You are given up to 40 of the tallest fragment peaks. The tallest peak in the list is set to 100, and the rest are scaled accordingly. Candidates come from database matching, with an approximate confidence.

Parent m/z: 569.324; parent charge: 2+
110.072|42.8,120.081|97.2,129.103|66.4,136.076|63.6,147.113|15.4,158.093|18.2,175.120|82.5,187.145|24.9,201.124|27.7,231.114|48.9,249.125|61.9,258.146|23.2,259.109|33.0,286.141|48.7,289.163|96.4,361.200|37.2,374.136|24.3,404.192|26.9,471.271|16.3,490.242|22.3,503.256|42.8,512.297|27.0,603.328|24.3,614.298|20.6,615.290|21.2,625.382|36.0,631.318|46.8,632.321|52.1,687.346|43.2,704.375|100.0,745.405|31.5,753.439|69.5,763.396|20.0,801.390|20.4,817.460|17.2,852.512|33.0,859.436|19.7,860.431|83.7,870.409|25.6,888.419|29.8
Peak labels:
immonium H	110.072
y1-NH3	158.093
y1	175.120
a3	258.146
b3	286.141
y4	512.297
y5	625.382
y6	753.439
y7	852.512
Peptide matches:
  DGLVQLSLHR - confident
Modified residues: none
Bonds covered: 5 of 9
Source protein: Semaphorin-3D (SEMA3D, O95025)
Protein's organism: Homo sapiens
Neutral mass: 1136.633 Da
Stretches of unproven order: D1-L3, S7-H9

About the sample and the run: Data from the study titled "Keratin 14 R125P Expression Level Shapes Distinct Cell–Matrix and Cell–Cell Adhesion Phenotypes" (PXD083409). Taxonomy: Homo sapiens. Experimental condition: material: integrin adhesion complexes from keratinocytes; time: 72 h culture; extract: DTBP-crosslinked integrin adhesion complex isolation, in-gel trypsin digestion. The protease here was trypsin. Mass spectrometer used: Q Exactive HF.